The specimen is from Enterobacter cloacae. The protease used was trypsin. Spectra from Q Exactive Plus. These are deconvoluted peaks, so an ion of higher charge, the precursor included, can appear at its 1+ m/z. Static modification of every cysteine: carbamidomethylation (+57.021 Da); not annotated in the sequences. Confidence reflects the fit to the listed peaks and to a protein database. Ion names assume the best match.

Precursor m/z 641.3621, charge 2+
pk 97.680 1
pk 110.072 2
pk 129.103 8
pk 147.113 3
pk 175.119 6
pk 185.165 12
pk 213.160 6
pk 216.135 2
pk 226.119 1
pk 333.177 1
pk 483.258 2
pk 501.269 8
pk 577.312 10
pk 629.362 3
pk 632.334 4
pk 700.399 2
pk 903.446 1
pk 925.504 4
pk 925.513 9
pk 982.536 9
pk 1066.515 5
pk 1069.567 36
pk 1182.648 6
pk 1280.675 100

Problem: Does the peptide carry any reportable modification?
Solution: No, none.

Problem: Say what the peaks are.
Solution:
  129.103 y1-H2O
  147.113 y1
  185.165 a2
  213.160 b2
  226.119 PQ internal
  333.177 y3
  483.258 y5-H2O
  501.269 y5
  629.362 y6
  700.399 y7
  925.513 y9
  982.536 y10
  1069.567 y11
  1182.648 y12

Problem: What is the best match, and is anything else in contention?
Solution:
1) VLSGPQAKPAADK, probability 99%

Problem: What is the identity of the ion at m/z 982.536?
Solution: The m/z 982.536 peak is y10, meaning the last 10 residues (GPQAKPAADK), charge 1+.

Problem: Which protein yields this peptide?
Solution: 6-phosphogluconate dehydrogenase, decarboxylating (gnd_2, A0A377LYM9), residues 162 to 174.